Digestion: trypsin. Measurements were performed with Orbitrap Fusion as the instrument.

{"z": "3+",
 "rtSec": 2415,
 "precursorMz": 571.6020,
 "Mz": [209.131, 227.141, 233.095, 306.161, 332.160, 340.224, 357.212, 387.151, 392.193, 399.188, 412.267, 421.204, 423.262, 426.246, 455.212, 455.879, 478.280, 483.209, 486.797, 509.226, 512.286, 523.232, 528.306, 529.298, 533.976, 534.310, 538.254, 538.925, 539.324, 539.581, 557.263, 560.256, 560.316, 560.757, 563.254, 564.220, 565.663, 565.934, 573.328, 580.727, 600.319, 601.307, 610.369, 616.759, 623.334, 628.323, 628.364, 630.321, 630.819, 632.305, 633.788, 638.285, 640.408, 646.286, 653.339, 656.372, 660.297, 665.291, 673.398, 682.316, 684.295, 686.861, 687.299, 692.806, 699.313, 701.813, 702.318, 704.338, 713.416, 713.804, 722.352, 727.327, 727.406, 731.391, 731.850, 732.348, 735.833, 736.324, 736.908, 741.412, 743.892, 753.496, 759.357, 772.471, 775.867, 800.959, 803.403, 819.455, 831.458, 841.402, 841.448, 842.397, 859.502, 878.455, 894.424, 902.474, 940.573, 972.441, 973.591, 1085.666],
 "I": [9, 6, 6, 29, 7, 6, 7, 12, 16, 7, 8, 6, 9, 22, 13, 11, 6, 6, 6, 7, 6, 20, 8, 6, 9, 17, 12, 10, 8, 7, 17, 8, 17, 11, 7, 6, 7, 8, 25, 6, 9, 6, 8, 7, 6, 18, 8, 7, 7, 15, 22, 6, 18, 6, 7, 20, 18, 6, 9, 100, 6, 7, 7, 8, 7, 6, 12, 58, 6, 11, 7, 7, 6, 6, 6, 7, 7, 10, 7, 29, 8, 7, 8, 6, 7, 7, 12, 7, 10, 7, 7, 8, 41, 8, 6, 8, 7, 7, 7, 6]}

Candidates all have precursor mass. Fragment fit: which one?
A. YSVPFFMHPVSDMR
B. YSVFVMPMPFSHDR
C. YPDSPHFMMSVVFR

A fits best. The b and y ions that match come to 9 for A, 2 for B and 0 for C.

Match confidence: 99%
Matched peaks: b2-H2O at 233.10, y2 at 306.16, b3-H2O at 332.16, PFF internal at 392.19, PVSD internal at 399.19, y7^2 at 421.20, y11^3 at 455.21, y9^2 at 560.26, y9^2 M+1 at 560.76, prec-NH3^3 at 565.93, y10^2 at 633.79, PFFMH internal at 660.30, y11^2 at 682.32, y6-NH3 at 687.30, y6 at 704.34, y12^2 at 731.85, y12^2 M+1 at 732.35, y7 at 841.40, y8 at 972.44